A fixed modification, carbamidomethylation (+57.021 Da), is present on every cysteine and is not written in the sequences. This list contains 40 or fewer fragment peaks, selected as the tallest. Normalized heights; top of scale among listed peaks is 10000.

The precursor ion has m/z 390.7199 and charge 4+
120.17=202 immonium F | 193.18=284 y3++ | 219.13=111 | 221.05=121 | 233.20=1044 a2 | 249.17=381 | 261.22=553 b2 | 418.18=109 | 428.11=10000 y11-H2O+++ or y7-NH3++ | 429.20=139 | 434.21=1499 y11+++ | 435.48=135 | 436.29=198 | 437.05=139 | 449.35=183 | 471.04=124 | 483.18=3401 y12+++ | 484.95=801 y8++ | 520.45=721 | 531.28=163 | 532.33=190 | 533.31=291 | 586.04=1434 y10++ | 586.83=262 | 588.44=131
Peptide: LFEMAPHLVHPLR
Confidence: 0.99
Other contenders: none close
Precursor mass error: +4.0 ppm | Bond coverage: 5 of 12 | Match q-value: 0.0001 | Neutral mass: 1558.850 Da | Residues the ladder does not order: M4-A5, P6-H10, P11-R13

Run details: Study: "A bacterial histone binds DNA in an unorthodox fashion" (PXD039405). Recorded for this sample: organism: Bdellovibrio bacteriovorus; material: cells; extract: sucrose gradient top fraction (soluble cytosolic proteins); method: LTQ Orbitrap Velos, CID, 120 min stepped gradient. The peptides result from digestion with trypsin. MS/MS fragmentation: CID. Fragment masses are of low resolution, good to about 0.5 m/z.